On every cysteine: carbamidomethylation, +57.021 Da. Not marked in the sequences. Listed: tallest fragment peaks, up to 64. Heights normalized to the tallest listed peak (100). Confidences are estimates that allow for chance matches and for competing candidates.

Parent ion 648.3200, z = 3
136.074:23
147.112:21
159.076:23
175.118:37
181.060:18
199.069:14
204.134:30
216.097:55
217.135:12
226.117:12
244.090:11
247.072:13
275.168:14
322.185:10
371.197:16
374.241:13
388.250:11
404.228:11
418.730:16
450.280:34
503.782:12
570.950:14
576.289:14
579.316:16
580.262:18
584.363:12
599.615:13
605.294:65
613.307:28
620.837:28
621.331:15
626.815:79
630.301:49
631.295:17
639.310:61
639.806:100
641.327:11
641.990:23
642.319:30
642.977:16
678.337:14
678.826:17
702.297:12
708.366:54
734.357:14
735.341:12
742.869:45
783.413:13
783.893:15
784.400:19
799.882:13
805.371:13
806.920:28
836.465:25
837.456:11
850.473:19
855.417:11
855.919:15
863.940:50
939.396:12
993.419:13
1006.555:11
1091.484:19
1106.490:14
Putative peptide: SQNKEDYAGLKEEFRK picked at isotope +1 - 0.90
Mods: none
Chemical formula: C84H132N24O29
Monoisotopic mass: 1940.9592 Da
Matched intensity: 39%
Bonds covered: 11 of 15
Measured neutral mass: 1941.938 Da (M+1 peak)
Order not shown by the fragments: S1-Q2, E5-D6, Y7-A8, F14-R15
Identified fragments: imm Y (136.074), y_1 (147.112), b_2-NH3 (199.069), b_2 (216.097), y_3-NH3^2 (217.135), y_6^2 (418.730), y_3 (450.280), y_8^2 (503.782), y_4 (579.316), y_10^2 (620.837), precursor-H2O^3 (641.990), precursor-NH3^3 (642.319), b_6 (702.297), y_5 (708.366), y_12-NH3^2 (734.357), y_12^2 (742.869), y_13^2 (806.920), y_6 (836.465), y_14-NH3^2 (855.417), y_14-NH3^2 M+1 (855.919), y_14^2 (863.940), b_9 (993.419), y_8 (1006.555), b_10 (1106.490)

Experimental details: Organism(s): Homo sapiens. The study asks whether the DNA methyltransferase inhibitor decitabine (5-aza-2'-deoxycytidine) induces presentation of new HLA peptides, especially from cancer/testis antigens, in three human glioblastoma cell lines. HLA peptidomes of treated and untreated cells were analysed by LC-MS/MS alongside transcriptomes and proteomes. The sample: material: glioblastoma cell line cells. Fragmentation was done with HCD.